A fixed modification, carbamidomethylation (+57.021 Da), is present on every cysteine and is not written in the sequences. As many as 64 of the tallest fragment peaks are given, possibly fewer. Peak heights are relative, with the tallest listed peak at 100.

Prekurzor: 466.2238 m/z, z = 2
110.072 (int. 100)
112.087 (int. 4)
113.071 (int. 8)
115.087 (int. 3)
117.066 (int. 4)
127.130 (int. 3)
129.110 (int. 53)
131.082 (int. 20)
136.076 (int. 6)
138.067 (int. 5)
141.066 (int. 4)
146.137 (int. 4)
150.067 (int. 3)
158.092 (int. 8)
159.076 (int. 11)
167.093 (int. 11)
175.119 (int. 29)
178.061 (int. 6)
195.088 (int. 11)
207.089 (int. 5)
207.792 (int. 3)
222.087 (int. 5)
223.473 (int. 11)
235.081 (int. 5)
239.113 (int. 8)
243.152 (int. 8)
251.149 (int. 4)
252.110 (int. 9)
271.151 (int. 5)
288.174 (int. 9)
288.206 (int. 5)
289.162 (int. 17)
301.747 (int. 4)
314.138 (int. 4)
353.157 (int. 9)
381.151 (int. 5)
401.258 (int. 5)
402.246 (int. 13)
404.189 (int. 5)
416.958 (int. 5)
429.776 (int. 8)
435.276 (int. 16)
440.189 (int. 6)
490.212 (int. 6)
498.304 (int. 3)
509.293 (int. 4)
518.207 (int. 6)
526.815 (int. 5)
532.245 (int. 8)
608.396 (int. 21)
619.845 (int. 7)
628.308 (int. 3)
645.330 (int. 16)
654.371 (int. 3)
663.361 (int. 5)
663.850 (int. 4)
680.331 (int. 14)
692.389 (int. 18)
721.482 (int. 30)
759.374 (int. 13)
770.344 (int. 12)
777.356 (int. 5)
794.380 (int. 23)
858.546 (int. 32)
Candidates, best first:
* HNYDNLR - firm
Theoretical neutral mass: 930.4308 Da; Precursor mass error: +2.4 ppm; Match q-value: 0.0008; Measured neutral mass: 930.433 Da; Termini: one end was not made by the enzyme
What each peak is: 175.12 is y1; 288.21 is y2; 402.25 is y3; 680.33 is y5; 794.38 is y6; 252.11 is b2; 158.09 is y1-NH3; 777.36 is y6-NH3; 235.08 is b2-NH3; 110.07 is imm. H; 112.09 is imm. R-NH3; 136.08 is imm. Y

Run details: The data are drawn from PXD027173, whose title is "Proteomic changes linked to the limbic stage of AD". The sample was sourced from Homo sapiens. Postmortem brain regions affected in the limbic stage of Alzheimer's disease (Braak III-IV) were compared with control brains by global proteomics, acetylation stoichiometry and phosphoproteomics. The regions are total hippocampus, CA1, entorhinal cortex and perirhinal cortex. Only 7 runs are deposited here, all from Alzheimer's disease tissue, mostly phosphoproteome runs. Cryostat sections lysed in SDS/DTT, alkylated, ethanol precipitated; lysines chemically acetylated with NAS-d3 for global/acetylome, or Fe(III)-IMAC phosphopeptide enrichment; tryptic digestion; nanoLC C18 on Q Exactive HF-X, top20 or top15 DDA. Conditions of this sample: material: brain tissue, entorhinal cortex; clinical group: Alzheimer's disease (Braak stage III-IV); extract: NAS-d3 chemical acetylation, unenriched peptides (global proteome and acetylome). For digestion, trypsin was used. Precursors were fragmented using HCD.